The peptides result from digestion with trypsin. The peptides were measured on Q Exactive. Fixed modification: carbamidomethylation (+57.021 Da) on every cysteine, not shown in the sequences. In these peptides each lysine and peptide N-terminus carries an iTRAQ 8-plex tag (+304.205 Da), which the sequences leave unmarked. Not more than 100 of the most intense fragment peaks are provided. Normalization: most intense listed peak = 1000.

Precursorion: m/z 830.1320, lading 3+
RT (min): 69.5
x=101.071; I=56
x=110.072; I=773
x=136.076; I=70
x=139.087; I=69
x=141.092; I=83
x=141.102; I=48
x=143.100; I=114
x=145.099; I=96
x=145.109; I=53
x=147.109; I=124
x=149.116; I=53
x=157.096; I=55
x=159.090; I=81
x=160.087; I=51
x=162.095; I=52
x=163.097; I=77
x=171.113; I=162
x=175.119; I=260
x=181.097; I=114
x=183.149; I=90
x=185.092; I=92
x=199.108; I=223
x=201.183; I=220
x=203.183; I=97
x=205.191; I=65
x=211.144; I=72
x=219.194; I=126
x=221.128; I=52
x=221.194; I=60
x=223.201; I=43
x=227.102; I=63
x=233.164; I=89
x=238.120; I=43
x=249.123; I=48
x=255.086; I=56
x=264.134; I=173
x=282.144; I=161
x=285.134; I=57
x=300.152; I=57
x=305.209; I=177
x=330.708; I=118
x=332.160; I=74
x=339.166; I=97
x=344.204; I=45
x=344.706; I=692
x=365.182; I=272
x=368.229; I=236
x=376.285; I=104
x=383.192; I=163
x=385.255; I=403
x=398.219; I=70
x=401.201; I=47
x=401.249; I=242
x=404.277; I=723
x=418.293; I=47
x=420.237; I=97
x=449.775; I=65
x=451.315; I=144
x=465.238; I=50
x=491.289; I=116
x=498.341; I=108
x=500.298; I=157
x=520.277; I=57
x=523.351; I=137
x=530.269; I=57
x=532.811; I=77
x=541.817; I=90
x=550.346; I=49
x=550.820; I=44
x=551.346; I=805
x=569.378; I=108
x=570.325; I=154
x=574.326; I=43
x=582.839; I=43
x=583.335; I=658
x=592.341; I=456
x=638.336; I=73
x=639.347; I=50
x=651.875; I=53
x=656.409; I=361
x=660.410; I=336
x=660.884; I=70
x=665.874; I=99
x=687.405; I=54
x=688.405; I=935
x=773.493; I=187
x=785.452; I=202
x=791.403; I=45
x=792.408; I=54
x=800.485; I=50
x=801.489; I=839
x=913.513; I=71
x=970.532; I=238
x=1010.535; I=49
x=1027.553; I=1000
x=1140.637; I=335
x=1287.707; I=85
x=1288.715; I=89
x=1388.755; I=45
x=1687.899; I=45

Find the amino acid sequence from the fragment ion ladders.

For the precursor at m/z 830.1320 in charge state 3+, the neutral mass is 2487.374 Da.

Take water plus a proton (19.018) as the start and read the y series from the C-terminus:
y1 175.119: +156.101 = R
y3 385.255: +210.136 = possibly L/I + P
y4 498.341: +113.086 = L/I
y5 569.378: +71.037 = A
y6 656.409: +87.031 = S
y7 785.452: +129.043 = E
y8 913.513: +128.061 = Q
y9 970.532: +57.019 = G
y10 1027.553: +57.021 = G
y11 1140.637: +113.084 = L/I
y12 1287.707: +147.070 = F
y13 1388.755: +101.048 = T
y(n) 1687.899: +299.144 = possibly L/I + W
Last y -> MH+ (whole peptide): 800.48 = a gap, left open

b series | from N-terminus | start H+ (1.007):
b1 404.277: +403.270 = V with the terminal +304.21
b2 551.346: +147.069 = F
b3 688.405: +137.059 = H
b4 801.489: +113.084 = L/I

These steps get as far as VFHL<gap 299.144>TFLGGQESAL<gap 210.136>R, leaving the gaps open. L = Leu or Ile.

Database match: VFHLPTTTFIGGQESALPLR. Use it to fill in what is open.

The gap of 299.144 is PTT, calculated 299.148.
The gap of 210.136 is PL, calculated 210.137.
The peptide's calculated mass is 2487.379 Da.

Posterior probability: 99%
Explained peaks: 101.071: imm. Q; 110.072: imm. H; 171.113: internal IG; 175.119: y(1); 181.097: internal PT-H2O; 183.149: internal LP-CO; 199.108: internal PT; 211.144: internal LP; 221.128: internal TF-CO; 249.123: internal TF; 285.134: internal FH; 344.706: b(3)++; 368.229: y(3)-NH3; 376.285: a(1); 385.255: y(3); 398.219: internal FHL; 401.201: internal PTTT; 401.249: b(4)++; 404.277: b(1); 449.775: b(5)++; 491.289: b(6)-H2O++; 498.341: y(4); 500.298: b(6)++; 523.351: a(2); 541.817: b(7)-H2O++; 550.820: b(7)++; 551.346: b(2); 569.378: y(5); 592.341: b(8)-H2O++; 656.409: y(6); 660.410: a(3); 665.874: b(9)-H2O++; 688.405: b(3); 773.493: a(4); 785.452: y(7); 801.489: b(4); 913.513: y(8); 970.532: y(9); 1010.535: y(10)-NH3; 1027.553: y(10); 1140.637: y(11); 1287.707: y(12); 1288.715: y(12) isotope; 1388.755: y(13); 1687.899: y(16)